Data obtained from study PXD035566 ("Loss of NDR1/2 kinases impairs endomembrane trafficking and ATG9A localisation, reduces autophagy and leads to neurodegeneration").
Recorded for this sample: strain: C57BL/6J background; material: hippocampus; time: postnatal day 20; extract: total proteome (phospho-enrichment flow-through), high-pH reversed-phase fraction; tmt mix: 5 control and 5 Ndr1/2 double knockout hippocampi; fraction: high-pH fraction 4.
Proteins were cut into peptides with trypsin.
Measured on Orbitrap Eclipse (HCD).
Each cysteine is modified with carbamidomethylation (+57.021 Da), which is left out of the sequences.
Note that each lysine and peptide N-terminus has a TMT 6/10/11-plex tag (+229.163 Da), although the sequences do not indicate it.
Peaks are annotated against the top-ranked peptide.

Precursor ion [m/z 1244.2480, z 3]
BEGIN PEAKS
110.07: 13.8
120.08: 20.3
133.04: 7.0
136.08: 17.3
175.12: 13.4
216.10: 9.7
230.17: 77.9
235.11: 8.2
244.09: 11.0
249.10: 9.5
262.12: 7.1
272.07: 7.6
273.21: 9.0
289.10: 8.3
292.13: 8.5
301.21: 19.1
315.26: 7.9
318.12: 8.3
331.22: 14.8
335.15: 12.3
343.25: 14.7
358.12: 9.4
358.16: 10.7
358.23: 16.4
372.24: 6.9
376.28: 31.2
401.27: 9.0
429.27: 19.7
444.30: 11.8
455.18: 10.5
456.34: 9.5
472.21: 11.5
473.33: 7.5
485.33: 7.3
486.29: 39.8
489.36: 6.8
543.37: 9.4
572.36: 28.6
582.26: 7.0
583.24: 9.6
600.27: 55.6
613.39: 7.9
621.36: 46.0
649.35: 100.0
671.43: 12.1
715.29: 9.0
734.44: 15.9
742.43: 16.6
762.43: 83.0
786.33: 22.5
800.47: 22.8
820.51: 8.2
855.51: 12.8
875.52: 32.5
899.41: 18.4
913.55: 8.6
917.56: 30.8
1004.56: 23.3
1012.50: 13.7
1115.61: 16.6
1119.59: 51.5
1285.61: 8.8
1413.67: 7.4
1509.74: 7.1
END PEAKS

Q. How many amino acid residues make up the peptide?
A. 30 residues in total.

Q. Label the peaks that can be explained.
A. b5 at 649.35, b6 at 762.43, tag ion at 230.17, y4 at 600.27, b9 at 1119.59, a5 at 621.36, b4 at 486.29, b7 at 875.52, b8 at 1004.56, y6 at 786.33, Imm-F at 120.08, b3 at 429.27, b1 at 301.21, y7 at 899.41, Imm-Y at 136.08, b2 at 358.23, a6 at 734.44, Imm-H at 110.07, y8 at 1012.50, y1 at 175.12, y2 at 335.15, y3 at 472.21, int(NE) at 244.09, int(LED) at 358.16, y3-NH3 at 455.18, int(NT) at 216.10, y4-NH3 at 583.24, a1 at 273.21, a3 at 401.27, y5 at 715.29, y10 at 1285.61, int(YQ) at 292.13, int(QC) at 289.10, y2-NH3 at 318.12, int(AY) at 235.11, y11 at 1413.67, int(FN) at 262.12, b12 at 1509.74, y4-H2O at 582.26, Imm-C(cam) at 133.04

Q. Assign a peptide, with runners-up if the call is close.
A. AGAGYILEDFNEAQCNTAYQCLLIADQHCR
ID confidence: almost certain

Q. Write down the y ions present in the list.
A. y1, y2, y3, y4, y5, y6, y7, y8, y10 and y11.

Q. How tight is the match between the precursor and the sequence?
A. The mass error is +1.2 ppm, as the calculated m/z is 1244.2465.

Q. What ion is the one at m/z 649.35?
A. m/z 649.35 is b5: the first 5 residues (AGAGY), charge 1+.

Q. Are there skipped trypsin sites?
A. No.